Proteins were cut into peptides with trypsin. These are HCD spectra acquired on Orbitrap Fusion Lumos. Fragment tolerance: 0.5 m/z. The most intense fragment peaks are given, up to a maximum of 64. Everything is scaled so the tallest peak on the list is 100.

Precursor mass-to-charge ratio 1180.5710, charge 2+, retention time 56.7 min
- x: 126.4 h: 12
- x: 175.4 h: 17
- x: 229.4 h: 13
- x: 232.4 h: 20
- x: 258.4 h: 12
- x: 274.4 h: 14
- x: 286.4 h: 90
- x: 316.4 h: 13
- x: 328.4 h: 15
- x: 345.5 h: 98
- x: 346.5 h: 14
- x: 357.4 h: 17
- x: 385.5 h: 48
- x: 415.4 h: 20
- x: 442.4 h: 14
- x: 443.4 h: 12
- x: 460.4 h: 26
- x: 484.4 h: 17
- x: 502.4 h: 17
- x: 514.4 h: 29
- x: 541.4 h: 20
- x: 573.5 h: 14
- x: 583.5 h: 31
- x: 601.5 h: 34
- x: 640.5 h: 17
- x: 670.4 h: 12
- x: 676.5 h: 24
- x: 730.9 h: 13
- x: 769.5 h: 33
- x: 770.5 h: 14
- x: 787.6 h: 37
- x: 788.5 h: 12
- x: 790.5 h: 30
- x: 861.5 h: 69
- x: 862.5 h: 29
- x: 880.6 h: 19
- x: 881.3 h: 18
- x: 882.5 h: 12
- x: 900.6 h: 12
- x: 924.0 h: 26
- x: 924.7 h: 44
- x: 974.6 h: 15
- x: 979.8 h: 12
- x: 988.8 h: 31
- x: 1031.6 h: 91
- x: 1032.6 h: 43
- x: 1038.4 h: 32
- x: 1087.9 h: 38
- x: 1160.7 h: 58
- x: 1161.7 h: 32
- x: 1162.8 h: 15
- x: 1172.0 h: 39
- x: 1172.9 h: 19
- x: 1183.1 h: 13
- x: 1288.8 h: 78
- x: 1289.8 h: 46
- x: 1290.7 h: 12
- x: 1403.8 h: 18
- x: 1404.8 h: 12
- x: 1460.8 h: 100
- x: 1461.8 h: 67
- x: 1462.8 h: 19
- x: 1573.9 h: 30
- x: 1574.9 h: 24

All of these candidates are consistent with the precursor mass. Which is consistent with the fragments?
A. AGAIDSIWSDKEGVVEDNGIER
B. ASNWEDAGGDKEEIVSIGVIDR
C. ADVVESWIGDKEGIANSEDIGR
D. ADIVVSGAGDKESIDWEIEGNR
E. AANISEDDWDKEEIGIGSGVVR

C. The b and y ion matches total 2 for A, 3 for B, 26 for C, 4 for D and 2 for E.

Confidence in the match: 99%
Peak assignments: 175.4 (y1) | 232.4 (y2) | 258.4 (a3) | 286.4 (b3) | 345.5 (y3) | 357.4 (a4) | 385.5 (b4) | 442.4 (y4-H2O) | 460.4 (y4) | 514.4 (b5) | 573.5 (a6) | 583.5 (b6-H2O) | 601.5 (b6) | 676.5 (y6) | 730.9 (y14^2) | 769.5 (b7-H2O) | 770.5 (b7-H2O iso1) | 787.6 (b7 or y15^2) | 790.5 (y7) | 861.5 (y8) | 862.5 (y8 iso1) | 880.6 (y16^2) | 900.6 (b8) | 924.0 (y17^2) | 974.6 (y9) | 979.8 (y18-H2O^2) | 988.8 (y18^2) | 1031.6 (y10) | 1032.6 (y10 iso1) | 1038.4 (y19^2) | 1087.9 (y20^2) | 1160.7 (y11) | 1161.7 (y11 iso1) | 1172.0 (prec-H2O^2) | 1288.8 (y12) | 1289.8 (y12 iso1) | 1403.8 (y13) | 1404.8 (y13 iso1) | 1460.8 (y14) | 1461.8 (y14 iso1) | 1573.9 (y15) | 1574.9 (y15 iso1)